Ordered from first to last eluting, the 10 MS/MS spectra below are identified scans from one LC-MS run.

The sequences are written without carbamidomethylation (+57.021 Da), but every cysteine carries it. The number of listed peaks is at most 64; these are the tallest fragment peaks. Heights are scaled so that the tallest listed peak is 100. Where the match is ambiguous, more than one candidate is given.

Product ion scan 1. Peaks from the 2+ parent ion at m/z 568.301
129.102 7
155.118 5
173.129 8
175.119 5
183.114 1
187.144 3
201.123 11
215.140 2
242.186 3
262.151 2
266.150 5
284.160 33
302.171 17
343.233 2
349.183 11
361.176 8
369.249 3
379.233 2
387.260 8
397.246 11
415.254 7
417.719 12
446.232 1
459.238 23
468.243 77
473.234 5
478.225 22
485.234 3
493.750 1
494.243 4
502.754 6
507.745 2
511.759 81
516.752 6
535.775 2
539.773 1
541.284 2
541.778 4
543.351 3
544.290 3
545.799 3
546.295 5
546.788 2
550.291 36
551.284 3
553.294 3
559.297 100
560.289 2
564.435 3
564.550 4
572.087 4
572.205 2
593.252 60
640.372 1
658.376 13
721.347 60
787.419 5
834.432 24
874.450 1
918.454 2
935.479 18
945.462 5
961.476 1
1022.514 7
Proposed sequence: LSTLKDESSR - firm
Chemical formula: C46H82N14O19
Theoretical neutral mass: 1134.5881 Da
Matched intensity: 83%
Peaks accounted for:
129.102 7 ?
155.118 5 ?
173.129 8 a2
175.119 5 y1
183.114 1 b2-H2O
187.144 3 int TL-CO
201.123 11 b2
215.140 2 int TL
242.186 3 int LK
262.151 2 y2
266.150 5 ?
284.160 33 b3-H2O
302.171 17 b3
343.233 2 int TLK
349.183 11 y3
361.176 8 y6++
369.249 3 ?
379.233 2 ?
387.260 8 a4
397.246 11 b4-H2O
415.254 7 b4
417.719 12 y7++
446.232 1 ?
459.238 23 y8-H2O++
468.243 77 y8++
473.234 5 ?
478.225 22 y4
485.234 3 ?
493.750 1 ?
494.243 4 ?
502.754 6 y9-H2O++
507.745 2 ?
511.759 81 y9++
516.752 6 ?
535.775 2 ?
539.773 1 ?
541.284 2 ?
541.778 4 ?
543.351 3 b5
544.290 3 ?
545.799 3 ?
546.295 5 ?
546.788 2 ?
550.291 36 ?
551.284 3 ?
553.294 3 ?
559.297 100 precursor-H2O++
560.289 2 ?
564.435 3 ?
564.550 4 ?
572.087 4 ?
572.205 2 ?
593.252 60 y5
640.372 1 b6-H2O
658.376 13 b6
721.347 60 y6
787.419 5 b7
834.432 24 y7
874.450 1 b8
918.454 2 y8-NH3
935.479 18 y8
945.462 5 ?
961.476 1 b9
1022.514 7 y9

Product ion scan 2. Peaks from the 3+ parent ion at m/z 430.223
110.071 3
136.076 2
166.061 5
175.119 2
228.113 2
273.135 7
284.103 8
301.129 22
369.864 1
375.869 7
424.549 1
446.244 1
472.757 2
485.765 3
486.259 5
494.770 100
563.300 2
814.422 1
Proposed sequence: YHPSFRTPQR - good
Chemical formula: C58H85N19O15
Theoretical neutral mass: 1287.6473 Da
Matched intensity: 89%
Peaks accounted for:
110.071 3 immonium H
136.076 2 immonium Y
166.061 5 ?
175.119 2 y1
228.113 2 ?
273.135 7 a2
284.103 8 ?
301.129 22 b2
369.864 1 ?
375.869 7 y9+++
424.549 1 precursor-NH3+++
446.244 1 y7++
472.757 2 ?
485.765 3 y8-H2O++
486.259 5 y8-NH3++
494.770 100 y8++
563.300 2 y9++
814.422 1 ?

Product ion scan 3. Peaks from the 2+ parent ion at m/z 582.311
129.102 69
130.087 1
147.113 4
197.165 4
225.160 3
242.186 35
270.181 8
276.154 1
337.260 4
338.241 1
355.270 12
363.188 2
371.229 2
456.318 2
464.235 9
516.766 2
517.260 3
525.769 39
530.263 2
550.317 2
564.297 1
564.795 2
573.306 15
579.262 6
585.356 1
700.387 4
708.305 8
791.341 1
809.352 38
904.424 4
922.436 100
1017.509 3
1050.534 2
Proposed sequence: LKLTEDTSEK - firm
Chemical formula: C49H86N12O20
Theoretical neutral mass: 1162.6081 Da
Matched intensity: 95%
Peaks accounted for:
129.102 69 y1-H2O
130.087 1 y1-NH3
147.113 4 y1
197.165 4 ?
225.160 3 b2-NH3
242.186 35 b2
270.181 8 ?
276.154 1 y2
337.260 4 b3-H2O
338.241 1 b3-NH3
355.270 12 b3
363.188 2 y3
371.229 2 ?
456.318 2 b4
464.235 9 y4
516.766 2 y9-H2O++
517.260 3 y9-NH3++
525.769 39 y9++
530.263 2 ?
550.317 2 ?
564.297 1 ?
564.795 2 ?
573.306 15 precursor-H2O++
579.262 6 y5
585.356 1 b5
700.387 4 b6
708.305 8 y6
791.341 1 y7-H2O
809.352 38 y7
904.424 4 y8-H2O
922.436 100 y8
1017.509 3 b9
1050.534 2 y9

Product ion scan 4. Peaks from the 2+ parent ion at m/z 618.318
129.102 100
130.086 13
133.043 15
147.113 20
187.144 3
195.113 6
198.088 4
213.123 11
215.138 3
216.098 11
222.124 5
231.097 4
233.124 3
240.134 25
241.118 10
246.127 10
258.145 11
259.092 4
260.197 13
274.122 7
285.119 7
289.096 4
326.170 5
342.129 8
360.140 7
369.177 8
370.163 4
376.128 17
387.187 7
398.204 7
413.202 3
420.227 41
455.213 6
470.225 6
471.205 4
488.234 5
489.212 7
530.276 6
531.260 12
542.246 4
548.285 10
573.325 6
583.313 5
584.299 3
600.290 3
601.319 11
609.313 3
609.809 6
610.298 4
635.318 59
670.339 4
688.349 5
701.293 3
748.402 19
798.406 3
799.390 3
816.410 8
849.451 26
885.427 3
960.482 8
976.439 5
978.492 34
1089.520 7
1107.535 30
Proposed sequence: KEETISQCLK - firm
Chemical formula: C51H90N14O19S
Theoretical neutral mass: 1234.6227 Da
Matched intensity: 90%
Peaks accounted for:
129.102 100 y1-H2O
130.086 13 y1-NH3
133.043 15 immonium C(cam)
147.113 20 y1
187.144 3 int TI-CO
195.113 6 ?
198.088 4 int SQ-H2O
213.123 11 ?
215.138 3 int TI
216.098 11 int SQ
222.124 5 ?
231.097 4 int ET
233.124 3 ?
240.134 25 b2-H2O
241.118 10 b2-NH3
246.127 10 int CL-CO
258.145 11 b2
259.092 4 int EE
260.197 13 y2
274.122 7 int CL
285.119 7 ?
289.096 4 int QC
326.170 5 ?
342.129 8 int EET-H2O
360.140 7 int EET
369.177 8 b3-H2O
370.163 4 b3-NH3
376.128 17 int SQC
387.187 7 b3
398.204 7 ?
413.202 3 ?
420.227 41 y3
455.213 6 ?
470.225 6 b4-H2O
471.205 4 b4-NH3
488.234 5 b4
489.212 7 int ISQC
530.276 6 y4-H2O
531.260 12 y4-NH3
542.246 4 ?
548.285 10 y4
573.325 6 a5
583.313 5 b5-H2O
584.299 3 ?
600.290 3 ?
601.319 11 b5
609.313 3 precursor-H2O++
609.809 6 precursor-NH3++
610.298 4 ?
635.318 59 y5
670.339 4 b6-H2O
688.349 5 b6
701.293 3 ?
748.402 19 y6
798.406 3 b7-H2O
799.390 3 b7-NH3
816.410 8 b7
849.451 26 y7
885.427 3 ?
960.482 8 y8-H2O
976.439 5 b8
978.492 34 y8
1089.520 7 b9
1107.535 30 y9

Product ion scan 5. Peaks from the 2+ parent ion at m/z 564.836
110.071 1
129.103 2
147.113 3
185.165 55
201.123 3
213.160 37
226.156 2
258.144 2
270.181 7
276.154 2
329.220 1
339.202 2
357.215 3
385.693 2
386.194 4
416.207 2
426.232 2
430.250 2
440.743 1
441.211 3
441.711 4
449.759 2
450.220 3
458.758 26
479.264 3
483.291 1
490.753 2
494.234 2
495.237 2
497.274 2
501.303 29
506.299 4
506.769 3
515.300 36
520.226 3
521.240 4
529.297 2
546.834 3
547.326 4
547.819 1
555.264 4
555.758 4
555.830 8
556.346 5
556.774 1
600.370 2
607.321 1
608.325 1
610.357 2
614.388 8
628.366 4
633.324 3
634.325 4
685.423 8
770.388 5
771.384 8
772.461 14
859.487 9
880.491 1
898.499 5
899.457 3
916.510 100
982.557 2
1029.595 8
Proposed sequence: VLGSSALPKEK - firm
Chemical formula: C50H89N13O16
Theoretical neutral mass: 1127.6550 Da
Matched intensity: 80%
Peaks accounted for:
110.071 1 ?
129.103 2 y1-H2O
147.113 3 y1
185.165 55 a2
201.123 3 ?
213.160 37 b2
226.156 2 int PK
258.144 2 y2-H2O
270.181 7 b3
276.154 2 y2
329.220 1 a4
339.202 2 b4-H2O
357.215 3 b4
385.693 2 ?
386.194 4 ?
416.207 2 ?
426.232 2 b5-H2O
430.250 2 y8++
440.743 1 ?
441.211 3 ?
441.711 4 ?
449.759 2 ?
450.220 3 ?
458.758 26 y9++
479.264 3 ?
483.291 1 y4-H2O
490.753 2 ?
494.234 2 ?
495.237 2 ?
497.274 2 b6-H2O
501.303 29 y4
506.299 4 y10-H2O++
506.769 3 ?
515.300 36 y10++
520.226 3 ?
521.240 4 ?
529.297 2 ?
546.834 3 ?
547.326 4 ?
547.819 1 ?
555.264 4 ?
555.758 4 ?
555.830 8 precursor-H2O++
556.346 5 ?
556.774 1 ?
600.370 2 a7
607.321 1 ?
608.325 1 ?
610.357 2 b7-H2O
614.388 8 y5
628.366 4 b7
633.324 3 ?
634.325 4 ?
685.423 8 y6
770.388 5 ?
771.384 8 ?
772.461 14 y7
859.487 9 y8
880.491 1 ?
898.499 5 y9-H2O
899.457 3 ?
916.510 100 y9
982.557 2 b10
1029.595 8 y10

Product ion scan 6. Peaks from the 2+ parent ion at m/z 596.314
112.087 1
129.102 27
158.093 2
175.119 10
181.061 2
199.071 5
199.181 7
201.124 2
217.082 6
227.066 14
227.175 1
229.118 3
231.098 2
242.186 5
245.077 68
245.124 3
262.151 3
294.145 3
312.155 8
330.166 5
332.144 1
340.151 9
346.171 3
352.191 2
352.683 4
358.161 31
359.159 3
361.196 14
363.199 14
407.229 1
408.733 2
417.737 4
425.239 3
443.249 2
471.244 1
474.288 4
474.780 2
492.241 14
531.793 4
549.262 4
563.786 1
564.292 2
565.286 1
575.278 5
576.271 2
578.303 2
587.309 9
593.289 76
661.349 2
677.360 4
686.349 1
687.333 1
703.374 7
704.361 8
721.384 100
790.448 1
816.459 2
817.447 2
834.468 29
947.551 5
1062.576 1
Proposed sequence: EDLIKTETSR - firm
Chemical formula: C49H86N14O20
Theoretical neutral mass: 1190.6143 Da
Matched intensity: 86%
Peaks accounted for:
112.087 1 immonium R-NH3
129.102 27 ?
158.093 2 y1-NH3
175.119 10 y1
181.061 2 ?
199.071 5 ?
199.181 7 int LI-CO
201.124 2 int DL-CO
217.082 6 a2
227.066 14 b2-H2O
227.175 1 int LI
229.118 3 int DL
231.098 2 int TE
242.186 5 int IK
245.077 68 b2
245.124 3 y2-NH3
262.151 3 y2
294.145 3 ?
312.155 8 ?
330.166 5 a3
332.144 1 int TET
340.151 9 b3-H2O
346.171 3 y3-NH3
352.191 2 y6-H2O++
352.683 4 y6-NH3++
358.161 31 b3
359.159 3 ?
361.196 14 y6++
363.199 14 y3
407.229 1 ?
408.733 2 y7-H2O++
417.737 4 y7++
425.239 3 ?
443.249 2 a4
471.244 1 b4
474.288 4 ?
474.780 2 ?
492.241 14 y4
531.793 4 y9++
549.262 4 ?
563.786 1 ?
564.292 2 ?
565.286 1 ?
575.278 5 y5-H2O
576.271 2 ?
578.303 2 ?
587.309 9 precursor-H2O++
593.289 76 y5
661.349 2 ?
677.360 4 ?
686.349 1 ?
687.333 1 ?
703.374 7 y6-H2O
704.361 8 y6-NH3
721.384 100 y6
790.448 1 ?
816.459 2 y7-H2O
817.447 2 y7-NH3
834.468 29 y7
947.551 5 y8
1062.576 1 y9

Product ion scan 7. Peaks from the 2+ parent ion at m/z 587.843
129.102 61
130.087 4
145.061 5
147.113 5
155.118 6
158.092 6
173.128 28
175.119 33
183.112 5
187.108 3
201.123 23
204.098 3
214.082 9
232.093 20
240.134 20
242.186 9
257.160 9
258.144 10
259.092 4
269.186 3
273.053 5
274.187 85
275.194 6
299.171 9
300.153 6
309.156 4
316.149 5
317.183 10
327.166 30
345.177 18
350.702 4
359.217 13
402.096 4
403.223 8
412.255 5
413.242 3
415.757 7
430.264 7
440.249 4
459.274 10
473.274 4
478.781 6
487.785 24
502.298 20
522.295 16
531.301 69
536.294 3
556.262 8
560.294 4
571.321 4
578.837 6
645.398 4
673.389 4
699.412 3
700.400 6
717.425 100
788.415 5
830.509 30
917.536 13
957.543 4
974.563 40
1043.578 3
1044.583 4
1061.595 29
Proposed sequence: LSGSLKSVEVR - firm
Chemical formula: C50H91N15O17
Theoretical neutral mass: 1173.6717 Da
Matched intensity: 81%
Peaks accounted for:
129.102 61 ?
130.087 4 ?
145.061 5 int SG
147.113 5 ?
155.118 6 ?
158.092 6 y1-NH3
173.128 28 a2
175.119 33 y1
183.112 5 b2-H2O
187.108 3 int SV
201.123 23 b2
204.098 3 ?
214.082 9 int SGS-H2O
232.093 20 int SGS
240.134 20 b3-H2O
242.186 9 int LK
257.160 9 y2-NH3
258.144 10 b3
259.092 4 ?
269.186 3 ?
273.053 5 ?
274.187 85 y2
275.194 6 ?
299.171 9 ?
300.153 6 ?
309.156 4 ?
316.149 5 int SVE
317.183 10 a4
327.166 30 b4-H2O
345.177 18 b4
350.702 4 y6-NH3++
359.217 13 y6++
402.096 4 ?
403.223 8 ?
412.255 5 ?
413.242 3 ?
415.757 7 y7++
430.264 7 ?
440.249 4 b5-H2O
459.274 10 y8++
473.274 4 ?
478.781 6 y9-H2O++
487.785 24 y9++
502.298 20 y4
522.295 16 y10-H2O++
531.301 69 y10++
536.294 3 ?
556.262 8 ?
560.294 4 ?
571.321 4 y5-H2O
578.837 6 precursor-H2O++
645.398 4 ?
673.389 4 b7
699.412 3 y6-H2O
700.400 6 y6-NH3
717.425 100 y6
788.415 5 ?
830.509 30 y7
917.536 13 y8
957.543 4 y9-NH3
974.563 40 y9
1043.578 3 y10-H2O
1044.583 4 y10-H2O isotope
1061.595 29 y10

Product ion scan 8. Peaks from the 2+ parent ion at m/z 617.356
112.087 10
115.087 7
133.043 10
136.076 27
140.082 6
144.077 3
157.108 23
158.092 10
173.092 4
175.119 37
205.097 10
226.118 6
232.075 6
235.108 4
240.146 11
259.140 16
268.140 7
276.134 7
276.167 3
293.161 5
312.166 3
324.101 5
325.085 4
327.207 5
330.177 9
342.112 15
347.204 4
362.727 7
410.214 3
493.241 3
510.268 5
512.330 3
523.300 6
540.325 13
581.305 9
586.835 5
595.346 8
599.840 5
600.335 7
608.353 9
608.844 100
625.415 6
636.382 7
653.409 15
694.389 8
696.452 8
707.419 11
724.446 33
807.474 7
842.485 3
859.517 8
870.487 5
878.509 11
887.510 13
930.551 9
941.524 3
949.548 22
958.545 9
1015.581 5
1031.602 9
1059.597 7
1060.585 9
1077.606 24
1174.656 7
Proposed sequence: RQAALIAYATR - firm
Chemical formula: C54H92N18O15
Theoretical neutral mass: 1232.6990 Da
Matched intensity: 80%
Peaks accounted for:
112.087 10 immonium R-NH3
115.087 7 ?
133.043 10 ?
136.076 27 immonium Y
140.082 6 ?
144.077 3 ?
157.108 23 y1-H2O
158.092 10 y1-NH3
173.092 4 int AT
175.119 37 y1
205.097 10 ?
226.118 6 ?
232.075 6 ?
235.108 4 int AY
240.146 11 ?
259.140 16 y2-NH3
268.140 7 b2-NH3
276.134 7 ?
276.167 3 y2
293.161 5 ?
312.166 3 ?
324.101 5 ?
325.085 4 ?
327.207 5 b6++
330.177 9 y3-NH3
342.112 15 ?
347.204 4 y3
362.727 7 b7++
410.214 3 b4-NH3
493.241 3 y4-NH3
510.268 5 y4
512.330 3 a5
523.300 6 b5-NH3
540.325 13 b5
581.305 9 y5
586.835 5 ?
595.346 8 ?
599.840 5 ?
600.335 7 ?
608.353 9 precursor-H2O++
608.844 100 precursor-NH3++
625.415 6 a6
636.382 7 b6-NH3
653.409 15 b6
694.389 8 y6
696.452 8 a7
707.419 11 b7-NH3
724.446 33 b7
807.474 7 y7
842.485 3 ?
859.517 8 a8
870.487 5 b8-NH3
878.509 11 y8
887.510 13 b8
930.551 9 a9
941.524 3 b9-NH3
949.548 22 y9
958.545 9 b9
1015.581 5 ?
1031.602 9 a10
1059.597 7 b10
1060.585 9 y10-NH3
1077.606 24 y10
1174.656 7 ?

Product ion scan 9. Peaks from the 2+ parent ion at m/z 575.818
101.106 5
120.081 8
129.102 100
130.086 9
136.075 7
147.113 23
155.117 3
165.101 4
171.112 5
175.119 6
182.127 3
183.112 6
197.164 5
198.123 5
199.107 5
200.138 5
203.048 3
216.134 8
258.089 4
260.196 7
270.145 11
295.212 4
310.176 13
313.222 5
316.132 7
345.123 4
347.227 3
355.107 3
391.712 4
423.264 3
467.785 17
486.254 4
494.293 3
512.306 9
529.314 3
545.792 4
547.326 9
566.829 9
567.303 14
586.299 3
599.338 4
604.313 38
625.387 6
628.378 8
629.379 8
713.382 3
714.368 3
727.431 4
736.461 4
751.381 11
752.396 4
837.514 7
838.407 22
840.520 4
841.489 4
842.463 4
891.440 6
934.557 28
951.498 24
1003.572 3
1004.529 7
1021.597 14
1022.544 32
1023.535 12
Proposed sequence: KALSFPCSLK - firm
Chemical formula: C52H87N13O14S
Theoretical neutral mass: 1149.6216 Da
Matched intensity: 58%
Peaks accounted for:
101.106 5 a1
120.081 8 immonium F
129.102 100 y1-H2O
130.086 9 y1-NH3
136.075 7 ?
147.113 23 y1
155.117 3 ?
165.101 4 ?
171.112 5 ?
175.119 6 ?
182.127 3 b2-H2O
183.112 6 b2-NH3
197.164 5 ?
198.123 5 ?
199.107 5 ?
200.138 5 b2
203.048 3 ?
216.134 8 ?
258.089 4 int PC
260.196 7 y2
270.145 11 ?
295.212 4 b3-H2O
310.176 13 ?
313.222 5 b3
316.132 7 ?
345.123 4 int PCS
347.227 3 y3
355.107 3 ?
391.712 4 ?
423.264 3 ?
467.785 17 ?
486.254 4 ?
494.293 3 ?
512.306 9 ?
529.314 3 b5-H2O
545.792 4 ?
547.326 9 b5
566.829 9 ?
567.303 14 precursor-NH3++
586.299 3 y5-H2O
599.338 4 ?
604.313 38 y5
625.387 6 ?
628.378 8 ?
629.379 8 ?
713.382 3 ?
714.368 3 ?
727.431 4 ?
736.461 4 ?
751.381 11 y6
752.396 4 ?
837.514 7 ?
838.407 22 y7
840.520 4 ?
841.489 4 ?
842.463 4 ?
891.440 6 b8
934.557 28 ?
951.498 24 y8
1003.572 3 ?
1004.529 7 b9
1021.597 14 ?
1022.544 32 y9
1023.535 12 ?

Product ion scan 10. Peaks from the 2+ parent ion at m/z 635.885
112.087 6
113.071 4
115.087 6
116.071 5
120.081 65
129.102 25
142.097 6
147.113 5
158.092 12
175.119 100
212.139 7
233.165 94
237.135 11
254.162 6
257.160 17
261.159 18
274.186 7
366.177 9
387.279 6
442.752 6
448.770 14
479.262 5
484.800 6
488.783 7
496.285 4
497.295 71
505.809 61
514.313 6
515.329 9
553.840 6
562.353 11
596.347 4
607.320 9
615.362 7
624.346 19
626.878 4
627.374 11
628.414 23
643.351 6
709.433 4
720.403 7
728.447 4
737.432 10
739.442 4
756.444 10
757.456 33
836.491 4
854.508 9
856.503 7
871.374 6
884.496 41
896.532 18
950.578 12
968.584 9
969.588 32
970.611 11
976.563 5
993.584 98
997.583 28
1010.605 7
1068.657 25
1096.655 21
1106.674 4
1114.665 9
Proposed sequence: FLPRELQIVR - firm
Chemical formula: C59H99N17O14
Theoretical neutral mass: 1269.7557 Da
Matched intensity: 76%
Peaks accounted for:
112.087 6 immonium R-NH3
113.071 4 ?
115.087 6 ?
116.071 5 ?
120.081 65 immonium F
129.102 25 ?
142.097 6 ?
147.113 5 ?
158.092 12 y1-NH3
175.119 100 y1
212.139 7 ?
233.165 94 a2
237.135 11 ?
254.162 6 int PR
257.160 17 y2-NH3
261.159 18 b2
274.186 7 y2
366.177 9 ?
387.279 6 ?
442.752 6 b7++
448.770 14 y7-NH3++
479.262 5 ?
484.800 6 ?
488.783 7 ?
496.285 4 int LPRE
497.295 71 ?
505.809 61 y8++
514.313 6 b4
515.329 9 y4
553.840 6 y9-NH3++
562.353 11 y9++
596.347 4 ?
607.320 9 ?
615.362 7 a5
624.346 19 int PRELQ
626.878 4 precursor-H2O++
627.374 11 precursor-NH3++
628.414 23 y5
643.351 6 b5
709.433 4 ?
720.403 7 ?
728.447 4 a6
737.432 10 int PRELQI
739.442 4 y6-H2O
756.444 10 b6
757.456 33 y6
836.491 4 ?
854.508 9 ?
856.503 7 a7
871.374 6 ?
884.496 41 b7
896.532 18 y7-NH3
950.578 12 ?
968.584 9 ?
969.588 32 a8
970.611 11 ?
976.563 5 ?
993.584 98 y8-NH3
997.583 28 b8
1010.605 7 y8
1068.657 25 a9
1096.655 21 b9
1106.674 4 y9-NH3
1114.665 9 ?

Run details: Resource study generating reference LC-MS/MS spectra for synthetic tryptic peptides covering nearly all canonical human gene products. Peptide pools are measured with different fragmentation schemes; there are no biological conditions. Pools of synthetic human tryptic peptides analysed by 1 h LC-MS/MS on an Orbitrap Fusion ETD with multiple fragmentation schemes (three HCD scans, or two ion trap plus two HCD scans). Sample conditions: run type: standard. Tandem mass spectra were obtained by HCD. The sample consists of synthetic peptides.